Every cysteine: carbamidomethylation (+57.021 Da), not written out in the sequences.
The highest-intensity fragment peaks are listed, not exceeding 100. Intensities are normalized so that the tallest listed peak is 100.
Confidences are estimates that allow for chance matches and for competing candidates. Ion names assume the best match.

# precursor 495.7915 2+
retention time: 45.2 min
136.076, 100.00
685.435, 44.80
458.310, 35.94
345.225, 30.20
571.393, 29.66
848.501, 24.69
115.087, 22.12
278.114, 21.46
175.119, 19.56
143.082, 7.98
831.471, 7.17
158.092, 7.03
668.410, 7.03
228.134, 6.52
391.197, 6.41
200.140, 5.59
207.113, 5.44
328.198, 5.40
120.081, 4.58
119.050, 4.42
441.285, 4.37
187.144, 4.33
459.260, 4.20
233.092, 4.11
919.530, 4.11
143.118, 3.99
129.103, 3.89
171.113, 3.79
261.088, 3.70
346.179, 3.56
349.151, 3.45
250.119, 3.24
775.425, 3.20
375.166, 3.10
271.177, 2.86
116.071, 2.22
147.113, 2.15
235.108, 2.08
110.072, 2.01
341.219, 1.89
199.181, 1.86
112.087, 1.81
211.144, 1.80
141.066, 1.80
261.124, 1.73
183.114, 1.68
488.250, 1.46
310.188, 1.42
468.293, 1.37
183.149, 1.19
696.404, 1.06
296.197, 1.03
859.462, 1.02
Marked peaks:
175.119 → y1+ +R
345.225 → y3+ +GL
458.310 → y4+ +I
571.393 → y5+ +L
685.435 → y6+ +N
848.501 → y7+ +Y
919.530 → y8+ +A
143.082 → b2+ +AA
158.092 → y1-NH3+
271.177 → y2-NH3+
328.198 → y3-NH3+
441.285 → y4-NH3+
668.410 → y6-NH3+
831.471 → y7-NH3+
115.087 → a2+
143.118 → IG-CO internal
171.113 → IG internal
200.140 → NL-CO internal
207.113 → AY-CO internal
228.134 → NL internal
235.108 → AY internal
250.119 → YN-CO internal
278.114 → YN internal
341.219 → NLI internal
349.151 → AYN internal
391.197 → YNL internal
112.087 → Imm-R-NH3
136.076 → Imm-Y
Peptide matches:
- AAYNLIGLR (prob. 0.99)
Modifications: none | Elemental formula: C45H75N13O12 | Error: +2.7 ppm | From protein: Ribosome-binding ATPase YchF (ychF, S6A8B7) | Residues the ladder does not order: G7-L8

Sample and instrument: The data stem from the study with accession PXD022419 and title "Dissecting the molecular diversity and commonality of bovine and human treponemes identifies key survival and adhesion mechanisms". The peptides result from digestion with trypsin. For these measurements the instrument was Q Exactive.